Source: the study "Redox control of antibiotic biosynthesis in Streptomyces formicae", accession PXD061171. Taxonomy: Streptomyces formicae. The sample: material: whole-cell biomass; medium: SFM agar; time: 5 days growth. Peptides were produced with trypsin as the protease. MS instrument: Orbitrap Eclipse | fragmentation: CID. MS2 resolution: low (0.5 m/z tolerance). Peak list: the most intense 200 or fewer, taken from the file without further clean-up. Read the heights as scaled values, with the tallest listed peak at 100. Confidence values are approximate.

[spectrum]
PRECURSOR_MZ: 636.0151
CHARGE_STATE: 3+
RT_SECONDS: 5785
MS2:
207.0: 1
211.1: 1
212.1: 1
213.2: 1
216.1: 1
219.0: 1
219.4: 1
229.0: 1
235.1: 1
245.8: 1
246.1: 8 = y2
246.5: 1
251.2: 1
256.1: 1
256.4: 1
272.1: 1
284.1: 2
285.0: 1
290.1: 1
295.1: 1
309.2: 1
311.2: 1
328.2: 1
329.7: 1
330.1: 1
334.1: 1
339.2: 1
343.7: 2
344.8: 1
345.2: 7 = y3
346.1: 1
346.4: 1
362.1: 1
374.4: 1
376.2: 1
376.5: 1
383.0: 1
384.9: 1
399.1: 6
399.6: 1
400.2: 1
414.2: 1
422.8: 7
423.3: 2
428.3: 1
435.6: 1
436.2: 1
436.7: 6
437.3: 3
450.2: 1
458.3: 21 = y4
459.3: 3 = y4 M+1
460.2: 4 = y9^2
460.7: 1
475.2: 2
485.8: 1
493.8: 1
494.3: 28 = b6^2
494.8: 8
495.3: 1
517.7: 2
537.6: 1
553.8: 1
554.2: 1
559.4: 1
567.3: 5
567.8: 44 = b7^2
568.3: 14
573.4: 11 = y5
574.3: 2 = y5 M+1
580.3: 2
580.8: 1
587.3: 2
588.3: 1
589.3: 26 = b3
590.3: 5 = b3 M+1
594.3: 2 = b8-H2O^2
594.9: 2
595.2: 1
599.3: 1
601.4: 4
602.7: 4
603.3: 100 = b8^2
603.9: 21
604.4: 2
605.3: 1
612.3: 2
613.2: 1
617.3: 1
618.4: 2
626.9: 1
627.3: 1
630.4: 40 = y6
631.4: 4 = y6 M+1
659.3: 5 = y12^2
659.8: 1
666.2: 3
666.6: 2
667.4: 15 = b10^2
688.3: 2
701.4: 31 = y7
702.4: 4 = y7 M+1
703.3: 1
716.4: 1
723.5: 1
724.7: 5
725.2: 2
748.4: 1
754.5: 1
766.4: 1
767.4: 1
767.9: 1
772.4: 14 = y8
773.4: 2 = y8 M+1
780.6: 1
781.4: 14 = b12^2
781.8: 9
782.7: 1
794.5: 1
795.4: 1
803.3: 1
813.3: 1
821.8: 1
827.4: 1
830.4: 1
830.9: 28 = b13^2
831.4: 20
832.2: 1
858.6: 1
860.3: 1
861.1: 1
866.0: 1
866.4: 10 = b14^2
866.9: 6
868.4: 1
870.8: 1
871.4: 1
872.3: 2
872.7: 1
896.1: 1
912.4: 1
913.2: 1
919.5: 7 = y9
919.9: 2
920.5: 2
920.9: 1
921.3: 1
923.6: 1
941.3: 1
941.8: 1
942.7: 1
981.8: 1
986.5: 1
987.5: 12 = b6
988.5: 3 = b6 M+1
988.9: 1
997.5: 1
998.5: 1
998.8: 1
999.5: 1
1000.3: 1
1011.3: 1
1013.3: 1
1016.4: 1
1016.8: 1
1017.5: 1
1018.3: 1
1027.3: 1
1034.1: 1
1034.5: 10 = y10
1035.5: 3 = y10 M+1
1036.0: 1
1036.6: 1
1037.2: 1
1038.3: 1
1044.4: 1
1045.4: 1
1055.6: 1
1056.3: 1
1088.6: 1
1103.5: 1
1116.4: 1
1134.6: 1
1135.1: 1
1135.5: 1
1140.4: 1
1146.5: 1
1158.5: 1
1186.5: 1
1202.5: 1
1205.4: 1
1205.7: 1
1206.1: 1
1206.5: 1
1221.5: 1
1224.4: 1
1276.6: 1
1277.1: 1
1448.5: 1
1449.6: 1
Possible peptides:
#1 [TMTpro]-GLNPWDFAAGDLVAR (prob. 90%)
PTMs: a TMTpro tag on the N-terminus
Bonds covered: 11 of 14
Protein match: Inositol-1-monophosphatase (KY5_5989, A0A291QHL1)
Protein's organism: Streptomyces formicae
Order taken from the database: G1-N3, P4-W5